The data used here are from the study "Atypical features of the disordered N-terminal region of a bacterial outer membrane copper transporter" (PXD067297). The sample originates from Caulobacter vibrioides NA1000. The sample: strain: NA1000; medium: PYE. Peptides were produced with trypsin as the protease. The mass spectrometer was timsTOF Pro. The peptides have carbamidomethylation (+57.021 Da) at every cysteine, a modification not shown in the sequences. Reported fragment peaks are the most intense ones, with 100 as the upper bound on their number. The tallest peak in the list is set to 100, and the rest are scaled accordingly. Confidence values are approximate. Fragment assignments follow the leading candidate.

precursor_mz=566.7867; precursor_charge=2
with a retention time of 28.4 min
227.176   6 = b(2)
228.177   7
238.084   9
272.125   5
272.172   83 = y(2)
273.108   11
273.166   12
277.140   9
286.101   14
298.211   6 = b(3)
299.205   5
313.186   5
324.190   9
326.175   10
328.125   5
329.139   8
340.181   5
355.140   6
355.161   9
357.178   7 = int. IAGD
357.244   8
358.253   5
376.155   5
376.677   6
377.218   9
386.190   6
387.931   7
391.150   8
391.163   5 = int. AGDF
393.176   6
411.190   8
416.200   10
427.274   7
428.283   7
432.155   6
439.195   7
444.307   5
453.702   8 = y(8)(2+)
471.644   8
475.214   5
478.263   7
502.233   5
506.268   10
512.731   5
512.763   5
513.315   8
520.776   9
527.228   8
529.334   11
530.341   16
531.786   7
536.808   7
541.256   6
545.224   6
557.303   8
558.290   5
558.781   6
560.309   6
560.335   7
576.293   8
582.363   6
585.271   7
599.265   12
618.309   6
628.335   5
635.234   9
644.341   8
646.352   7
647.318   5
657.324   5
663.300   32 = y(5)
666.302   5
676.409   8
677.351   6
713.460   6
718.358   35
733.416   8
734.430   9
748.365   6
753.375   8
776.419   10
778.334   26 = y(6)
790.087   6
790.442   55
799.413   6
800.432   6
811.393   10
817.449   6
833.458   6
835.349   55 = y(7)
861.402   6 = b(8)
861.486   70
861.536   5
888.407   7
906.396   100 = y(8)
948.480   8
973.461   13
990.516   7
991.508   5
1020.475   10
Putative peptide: IIAGDFEDPR (0.99)
Modified residues: none | Chemical formula: C50H77N13O17 | Theoretical neutral mass: 1131.5560 Da | Precursor mass error: +2.5 ppm | Intensity explained: 30% | Bond coverage: 5 of 9 | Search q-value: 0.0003 | Protein match: IAA acetyltransferase (CCNA_02074, A0A0H3C9G2) | Residues: 8-17
Likely co-fragmented peptide: AAEAGGFTAPLK [z=2] - b(3) 272.13, y(5) 529.33, y(8) 790.44, y(9) 861.49